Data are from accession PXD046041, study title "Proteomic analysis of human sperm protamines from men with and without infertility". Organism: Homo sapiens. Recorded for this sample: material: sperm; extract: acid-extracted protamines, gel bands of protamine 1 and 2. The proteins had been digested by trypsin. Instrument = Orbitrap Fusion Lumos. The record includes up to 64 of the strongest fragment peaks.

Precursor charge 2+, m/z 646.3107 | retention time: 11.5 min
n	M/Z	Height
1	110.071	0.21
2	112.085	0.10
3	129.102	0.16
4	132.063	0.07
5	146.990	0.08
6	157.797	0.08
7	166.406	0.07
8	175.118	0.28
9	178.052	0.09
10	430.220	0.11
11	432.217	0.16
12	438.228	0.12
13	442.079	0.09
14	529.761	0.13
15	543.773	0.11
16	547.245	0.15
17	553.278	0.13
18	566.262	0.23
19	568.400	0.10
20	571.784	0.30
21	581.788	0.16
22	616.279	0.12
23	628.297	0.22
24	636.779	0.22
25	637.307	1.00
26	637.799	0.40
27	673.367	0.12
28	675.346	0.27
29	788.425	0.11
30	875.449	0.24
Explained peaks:
| m/z | ion |
|---|---|
| 175.118 | y1 |
| 432.217 | y3 |
| 547.245 | y4 |
| 675.346 | y5 |
| 788.425 | y6 |
| 875.449 | y7 |
| 438.228 | y7 2+ |
| 553.278 | y9 2+ |
| 581.788 | y10 2+ |
| 637.307 | precursor-H2O 2+ |
| 637.799 | precursor-NH3 2+ |
| 112.085 | imm. R-NH3 |
Top hit: EGTESIKDQER
Confidence: 99%
Mods: none
Monoisotopic mass: 1290.6052 Da
Mass error: +1.3 ppm
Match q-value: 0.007
Species: Homo sapiens
Precursor neutral mass: 1290.607 Da
Residues whose order the peaks leave open: T3-E4, Q9-E10